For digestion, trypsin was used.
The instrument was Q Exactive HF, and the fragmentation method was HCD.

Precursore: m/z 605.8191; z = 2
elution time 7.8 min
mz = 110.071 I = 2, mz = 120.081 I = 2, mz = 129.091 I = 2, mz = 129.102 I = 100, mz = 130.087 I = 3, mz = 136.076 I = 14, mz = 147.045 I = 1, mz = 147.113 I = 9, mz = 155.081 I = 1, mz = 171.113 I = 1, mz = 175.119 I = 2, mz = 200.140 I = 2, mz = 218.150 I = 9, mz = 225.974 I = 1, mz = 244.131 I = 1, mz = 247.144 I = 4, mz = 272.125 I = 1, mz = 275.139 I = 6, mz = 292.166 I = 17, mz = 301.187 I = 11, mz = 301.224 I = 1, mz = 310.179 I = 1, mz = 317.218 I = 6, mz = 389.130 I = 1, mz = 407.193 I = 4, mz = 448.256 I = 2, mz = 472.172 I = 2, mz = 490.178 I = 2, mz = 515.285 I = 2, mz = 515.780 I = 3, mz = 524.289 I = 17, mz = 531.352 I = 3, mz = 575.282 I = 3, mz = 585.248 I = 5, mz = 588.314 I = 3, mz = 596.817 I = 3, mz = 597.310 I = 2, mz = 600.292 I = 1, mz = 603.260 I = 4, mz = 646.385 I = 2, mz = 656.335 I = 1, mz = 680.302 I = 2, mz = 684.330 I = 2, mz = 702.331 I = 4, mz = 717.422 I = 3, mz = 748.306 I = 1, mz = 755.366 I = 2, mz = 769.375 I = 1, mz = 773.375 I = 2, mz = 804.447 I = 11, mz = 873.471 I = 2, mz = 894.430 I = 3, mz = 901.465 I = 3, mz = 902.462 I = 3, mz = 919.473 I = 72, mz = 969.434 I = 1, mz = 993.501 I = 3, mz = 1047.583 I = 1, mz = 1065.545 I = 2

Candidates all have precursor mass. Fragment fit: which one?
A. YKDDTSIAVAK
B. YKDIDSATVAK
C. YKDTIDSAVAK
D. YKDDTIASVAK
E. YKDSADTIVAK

The answer is E.

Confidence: almost certain, 99%
Ions assigned: 129.102 y1-H2O, 130.087 y1-NH3, 136.076 imm Y, 147.113 y1, 171.113 VA internal, 200.140 y2-H2O, 218.150 y2, 244.131 KD internal, 275.139 b2-NH3, 292.166 b2, 317.218 y3, 389.130 DSAD internal, 407.193 b3, 515.285 y10-H2O²⁺, 515.780 y10-NH3²⁺, 524.289 y10²⁺, 531.352 y5, 596.817 prec-H2O²⁺, 597.310 prec-NH3²⁺, 646.385 y6, 680.302 b6, 717.422 y7, 804.447 y8, 894.430 b8, 901.465 y9-H2O, 902.462 y9-NH3, 919.473 y9, 993.501 b9, 1047.583 y10